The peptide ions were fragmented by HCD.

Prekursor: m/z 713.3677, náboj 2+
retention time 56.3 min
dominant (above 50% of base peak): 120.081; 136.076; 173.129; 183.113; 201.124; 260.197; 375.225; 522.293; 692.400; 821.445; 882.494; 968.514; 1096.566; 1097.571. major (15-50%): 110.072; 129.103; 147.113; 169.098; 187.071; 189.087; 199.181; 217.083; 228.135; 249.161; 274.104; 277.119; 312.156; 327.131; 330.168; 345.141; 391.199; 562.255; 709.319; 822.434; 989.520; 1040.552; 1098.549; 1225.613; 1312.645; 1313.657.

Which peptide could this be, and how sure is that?
1. ISEGAFEGLFN[+0.9840]LK (confidence 99%)

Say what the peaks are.
260.20 -> y2; 201.12 -> b2; 173.13 -> a2; 375.23 -> y3; 692.40 -> y6; 968.51 -> y8; 120.08 -> imm. F; 1097.57 -> y10 M+1; 183.11 -> b2-H2O; 1096.57 -> y10; 821.45 -> y7; 522.29 -> y4; 274.10 -> int. SEG; 1313.66 -> y12 M+1; 345.14 -> int. SEGA; 129.10 -> y1-H2O; 147.11 -> y1; 1225.61 -> y11; 1312.65 -> y12; 217.08 -> int. SE; 312.16 -> b3-H2O; 277.12 -> int. FE; 189.09 -> int. SE-CO; 187.07 -> int. EG; 330.17 -> b3

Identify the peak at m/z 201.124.
For m/z 201.124, the assignment is b2: the first 2 residues (IS), charge 1+.

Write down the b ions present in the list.
b2 and b3.